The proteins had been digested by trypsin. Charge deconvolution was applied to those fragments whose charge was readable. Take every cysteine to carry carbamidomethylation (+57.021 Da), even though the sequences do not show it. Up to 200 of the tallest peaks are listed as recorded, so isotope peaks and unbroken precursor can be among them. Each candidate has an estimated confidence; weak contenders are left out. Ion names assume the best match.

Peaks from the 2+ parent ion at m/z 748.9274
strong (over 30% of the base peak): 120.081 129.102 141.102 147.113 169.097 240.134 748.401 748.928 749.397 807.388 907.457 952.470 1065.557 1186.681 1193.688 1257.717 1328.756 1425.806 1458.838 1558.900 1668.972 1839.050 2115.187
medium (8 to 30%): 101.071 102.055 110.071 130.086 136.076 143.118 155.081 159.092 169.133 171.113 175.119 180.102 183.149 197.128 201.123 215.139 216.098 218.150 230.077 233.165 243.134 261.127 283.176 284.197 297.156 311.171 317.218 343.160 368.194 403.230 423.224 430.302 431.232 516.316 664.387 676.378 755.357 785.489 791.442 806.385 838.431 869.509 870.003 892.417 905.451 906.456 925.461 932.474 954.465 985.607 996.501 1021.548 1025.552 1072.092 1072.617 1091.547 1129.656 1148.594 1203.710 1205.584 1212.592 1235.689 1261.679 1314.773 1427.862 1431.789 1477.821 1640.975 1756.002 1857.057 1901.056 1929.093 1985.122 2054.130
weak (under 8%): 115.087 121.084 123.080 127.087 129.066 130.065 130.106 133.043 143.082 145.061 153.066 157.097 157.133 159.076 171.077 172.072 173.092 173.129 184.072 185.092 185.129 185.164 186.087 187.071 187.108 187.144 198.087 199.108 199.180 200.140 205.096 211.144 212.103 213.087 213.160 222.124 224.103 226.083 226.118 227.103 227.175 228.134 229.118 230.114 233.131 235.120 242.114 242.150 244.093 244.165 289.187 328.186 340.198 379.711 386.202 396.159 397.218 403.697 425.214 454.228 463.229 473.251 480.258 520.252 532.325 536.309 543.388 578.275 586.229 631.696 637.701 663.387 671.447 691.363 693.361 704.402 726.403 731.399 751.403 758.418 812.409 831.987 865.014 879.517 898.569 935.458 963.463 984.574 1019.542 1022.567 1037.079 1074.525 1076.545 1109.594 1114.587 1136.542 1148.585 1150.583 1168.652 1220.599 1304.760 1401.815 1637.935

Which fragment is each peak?
147.11  y1
317.22  y3
430.30  y4
543.39  y5
671.45  y6
785.49  y7
898.57  y8
985.61  y9
1129.66  y11
1186.68  y12
1257.72  y13
1328.76  y14
1425.81  y15
169.10  b2
240.13  b3
311.17  b4
368.19  b5
425.21  b6
954.47  b11
129.10  y1-H2O
130.09  y1-NH3
704.40  y15-H2O++
222.12  b3-H2O
141.10  a2
283.18  a4
340.20  a5
397.22  a6
748.93  prec++
186.09  internal AGG
284.20  internal ILG
297.16  internal PAAG
101.07  immonium Q
130.11  y1-H2O isotope

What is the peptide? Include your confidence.
APAAGGSSINQILGIK - 99%

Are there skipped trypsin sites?
No, none.

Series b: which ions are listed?
b2, b3, b4, b5, b6 and b11.

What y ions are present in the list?
y1, y3, y4, y5, y6, y7, y8, y9, y11, y12, y13, y14 and y15.